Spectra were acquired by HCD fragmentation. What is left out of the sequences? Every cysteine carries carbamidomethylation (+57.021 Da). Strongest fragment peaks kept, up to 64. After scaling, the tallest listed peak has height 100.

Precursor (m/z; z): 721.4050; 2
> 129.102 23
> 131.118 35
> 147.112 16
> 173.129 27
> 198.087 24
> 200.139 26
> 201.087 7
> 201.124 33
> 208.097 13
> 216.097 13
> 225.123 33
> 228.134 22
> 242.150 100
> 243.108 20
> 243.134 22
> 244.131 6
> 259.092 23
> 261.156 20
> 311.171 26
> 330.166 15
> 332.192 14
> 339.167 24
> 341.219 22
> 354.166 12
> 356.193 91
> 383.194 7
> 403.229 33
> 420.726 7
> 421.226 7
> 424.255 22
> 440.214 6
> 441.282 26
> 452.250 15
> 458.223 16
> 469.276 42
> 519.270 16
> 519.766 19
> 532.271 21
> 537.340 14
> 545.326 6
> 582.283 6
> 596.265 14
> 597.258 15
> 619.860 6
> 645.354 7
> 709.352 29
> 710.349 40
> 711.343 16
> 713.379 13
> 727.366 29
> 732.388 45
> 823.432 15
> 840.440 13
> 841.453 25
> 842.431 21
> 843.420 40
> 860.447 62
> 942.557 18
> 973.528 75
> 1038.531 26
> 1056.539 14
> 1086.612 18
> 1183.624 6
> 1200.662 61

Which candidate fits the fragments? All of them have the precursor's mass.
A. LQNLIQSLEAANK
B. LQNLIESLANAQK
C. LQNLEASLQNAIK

LQNLIQSLEAANK, listed as A.

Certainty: 99%
What each peak is: y1-H2O at 129.102 | y1 at 147.112 | int. SL-CO at 173.129 | int. QS-H2O at 198.087 | int. NL-CO at 200.139 | int. EA at 201.087 | int. SL at 201.124 | int. QS at 216.097 | b2-NH3 at 225.123 | int. NL at 228.134 | b2 at 242.150 | int. QN at 243.108 | int. LE at 243.134 | y2-NH3 at 244.131 | y2 at 261.156 | int. SLE at 330.166 | y3 at 332.192 | b3-NH3 at 339.167 | int. NLI at 341.219 | b3 at 356.193 | y4 at 403.229 | a4 at 441.282 | b4-NH3 at 452.250 | int. QSLE at 458.223 | b4 at 469.276 | y5 at 532.271 | y6 at 645.354 | y7 at 732.388 | y8-H2O at 842.431 | y8-NH3 at 843.420 | y8 at 860.447 | y9 at 973.528 | y10 at 1086.612 | y11-NH3 at 1183.624 | y11 at 1200.662